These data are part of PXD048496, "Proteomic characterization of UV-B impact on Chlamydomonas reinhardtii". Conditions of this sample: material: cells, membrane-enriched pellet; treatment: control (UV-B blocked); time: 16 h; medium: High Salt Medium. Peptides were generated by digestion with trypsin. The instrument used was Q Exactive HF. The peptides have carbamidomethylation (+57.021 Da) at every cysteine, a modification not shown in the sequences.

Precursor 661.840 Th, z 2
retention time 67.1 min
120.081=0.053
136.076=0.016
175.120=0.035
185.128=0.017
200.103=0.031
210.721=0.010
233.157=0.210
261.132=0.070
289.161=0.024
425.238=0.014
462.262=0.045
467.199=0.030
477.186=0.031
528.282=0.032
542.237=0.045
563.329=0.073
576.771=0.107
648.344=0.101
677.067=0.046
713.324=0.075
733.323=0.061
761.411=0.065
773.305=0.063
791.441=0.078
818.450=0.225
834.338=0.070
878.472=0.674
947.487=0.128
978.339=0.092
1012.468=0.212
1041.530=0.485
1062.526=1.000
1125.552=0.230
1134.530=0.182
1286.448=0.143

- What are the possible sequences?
  FIDEGLWSLSR
Reliability: near certain
Other candidates: nothing close

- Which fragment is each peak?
  175.120 y1, 462.262 y4, 648.344 y5, 818.450 y7, 947.487 y8, 1062.526 y9, 120.081 Imm-F
Probably co-isolated: LAPYSEVFGLAR [z=2] - 185.128 b2, 563.329 y5, 791.441 y7, 878.472 y8, 1041.530 y9